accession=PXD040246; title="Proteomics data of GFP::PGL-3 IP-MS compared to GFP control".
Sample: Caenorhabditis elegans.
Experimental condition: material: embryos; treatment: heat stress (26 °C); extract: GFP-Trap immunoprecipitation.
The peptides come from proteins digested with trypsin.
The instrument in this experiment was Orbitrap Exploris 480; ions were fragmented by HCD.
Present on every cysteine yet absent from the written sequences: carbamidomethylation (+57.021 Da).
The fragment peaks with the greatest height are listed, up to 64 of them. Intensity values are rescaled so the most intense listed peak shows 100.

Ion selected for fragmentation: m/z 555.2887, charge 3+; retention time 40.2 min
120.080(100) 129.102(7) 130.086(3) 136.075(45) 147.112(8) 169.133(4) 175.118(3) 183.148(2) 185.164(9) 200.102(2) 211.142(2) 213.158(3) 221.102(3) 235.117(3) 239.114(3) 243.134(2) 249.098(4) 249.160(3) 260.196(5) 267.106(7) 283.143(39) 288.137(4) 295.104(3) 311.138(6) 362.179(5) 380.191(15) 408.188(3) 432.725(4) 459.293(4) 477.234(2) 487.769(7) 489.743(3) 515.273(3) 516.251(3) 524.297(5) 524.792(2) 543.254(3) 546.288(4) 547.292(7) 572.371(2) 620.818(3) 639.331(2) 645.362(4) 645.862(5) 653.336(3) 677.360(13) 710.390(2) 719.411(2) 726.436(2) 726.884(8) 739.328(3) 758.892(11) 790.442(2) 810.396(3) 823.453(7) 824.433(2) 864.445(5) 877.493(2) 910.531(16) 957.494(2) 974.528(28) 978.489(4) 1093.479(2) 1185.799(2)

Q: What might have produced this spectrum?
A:
  FYLEHPSAM(ox)LAQLK	99%

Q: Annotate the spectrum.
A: 147.11 is y1, 260.20 is y2, 459.29 is y4, 572.37 is y5, 719.41 is y6, 790.44 is y7, 974.53 is y9, 487.77 is y9++, 620.82 is y11++, 677.36 is y12++, 758.89 is y13++, 311.14 is b2, 129.10 is y1-H2O, 130.09 is y1-NH3, 910.53 is y9-CH4SO, 957.49 is y9-NH3, 547.29 is y10-H2O++, 645.36 is y12-CH4SO++, 283.14 is a2, 200.10 is internal-AQ, 235.12 is internal-HP, 239.11 is internal-EH-CO, 243.13 is internal-LE, 249.10 is internal-EH-H2O, 267.11 is internal-EH, 362.18 is internal-LEH-H2O, 380.19 is internal-LEH, 516.25 is internal-PSAM(ox)L, 543.25 is internal-YLEH, 120.08 is imm F, 136.08 is imm Y, 645.86 is y12-CH4SO++ isotope

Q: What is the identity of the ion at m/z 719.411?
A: Peak at m/z 719.411, assigned y6: the last 6 residues (MLAQLK), charge 1+.

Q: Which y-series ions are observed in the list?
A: y1, y2, y4, y5, y6, y7, y9, y11, y12 and y13.